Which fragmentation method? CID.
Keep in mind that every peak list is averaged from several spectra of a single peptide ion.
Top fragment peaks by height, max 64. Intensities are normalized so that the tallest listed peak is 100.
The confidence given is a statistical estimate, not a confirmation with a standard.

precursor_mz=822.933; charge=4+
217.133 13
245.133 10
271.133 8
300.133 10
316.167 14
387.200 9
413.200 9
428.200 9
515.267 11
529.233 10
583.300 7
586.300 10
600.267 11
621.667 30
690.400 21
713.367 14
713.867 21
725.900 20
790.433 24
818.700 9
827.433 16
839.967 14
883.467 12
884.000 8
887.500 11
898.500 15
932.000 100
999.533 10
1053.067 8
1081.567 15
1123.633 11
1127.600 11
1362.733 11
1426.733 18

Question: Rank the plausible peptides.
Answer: {"MLAAQAQLATQGGGQPSVEAPAAPRPTATQLTR": "confident"}

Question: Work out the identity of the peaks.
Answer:
  932.000 y18 2+
  621.667 y18 3+
  790.433 y7
  690.400 y13 2+
  725.900 y14 2+
  1426.733 b15
  827.433 b8
  898.500 b9
  1081.567 y22 2+
  839.967 y16 2+
  316.167 b3
  217.133 a2
  883.467 y17 2+
  1123.633 y10-NH3
  1362.733 y13-NH3
  887.500 y8
  515.267 b5
  1127.600 b11
  999.533 b10
  586.300 b6
  300.133 internal QGGG
  245.133 b2
  387.200 b4
  818.700 precursor-NH3 4+
  413.200 internal PSVE
  1053.067 y21 2+